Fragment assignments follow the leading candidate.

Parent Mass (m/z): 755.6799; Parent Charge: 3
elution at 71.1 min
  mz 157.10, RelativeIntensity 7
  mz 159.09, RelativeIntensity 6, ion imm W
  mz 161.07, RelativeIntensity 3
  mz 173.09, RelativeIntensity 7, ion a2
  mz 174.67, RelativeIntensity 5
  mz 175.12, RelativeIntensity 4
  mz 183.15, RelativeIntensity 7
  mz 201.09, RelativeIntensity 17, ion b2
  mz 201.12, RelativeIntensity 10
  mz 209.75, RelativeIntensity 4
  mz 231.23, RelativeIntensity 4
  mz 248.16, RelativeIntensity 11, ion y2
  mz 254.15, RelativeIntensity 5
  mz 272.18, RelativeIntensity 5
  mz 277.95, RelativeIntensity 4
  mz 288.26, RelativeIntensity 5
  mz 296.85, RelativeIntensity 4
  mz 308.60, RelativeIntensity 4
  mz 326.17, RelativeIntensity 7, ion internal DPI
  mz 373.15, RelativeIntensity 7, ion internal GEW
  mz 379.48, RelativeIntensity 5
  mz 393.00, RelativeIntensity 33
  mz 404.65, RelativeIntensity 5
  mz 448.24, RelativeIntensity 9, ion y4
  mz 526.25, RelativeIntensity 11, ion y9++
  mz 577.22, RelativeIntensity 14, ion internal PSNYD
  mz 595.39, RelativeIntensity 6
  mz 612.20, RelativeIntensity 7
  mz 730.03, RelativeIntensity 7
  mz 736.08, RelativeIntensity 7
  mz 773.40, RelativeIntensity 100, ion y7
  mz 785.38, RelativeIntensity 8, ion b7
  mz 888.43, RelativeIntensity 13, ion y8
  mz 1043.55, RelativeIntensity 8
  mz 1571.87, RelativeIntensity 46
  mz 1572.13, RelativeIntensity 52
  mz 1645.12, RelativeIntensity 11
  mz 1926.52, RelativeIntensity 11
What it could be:
1) AEVGEWIMPSNYDPIDAETK | probable, 90%
Modifications: none
Molecular formula: C100H149N23O35S
Backbone bonds with an ion: 7 of 19
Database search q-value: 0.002
Protein match: Reticulocalbin-3 (A0A3Q0KPD3)
Position in protein: 259-278
Protein's organism: Schistosoma mansoni
Observed mass: 2264.018 Da

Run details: In terms of species, the sample is from Schistosoma mansoni. Conditions of this sample: material: esophageal fragment of adult worm; time: adult, 45 days after mouse infection. The proteins were cleaved with trypsin. Acquired on Q Exactive HF.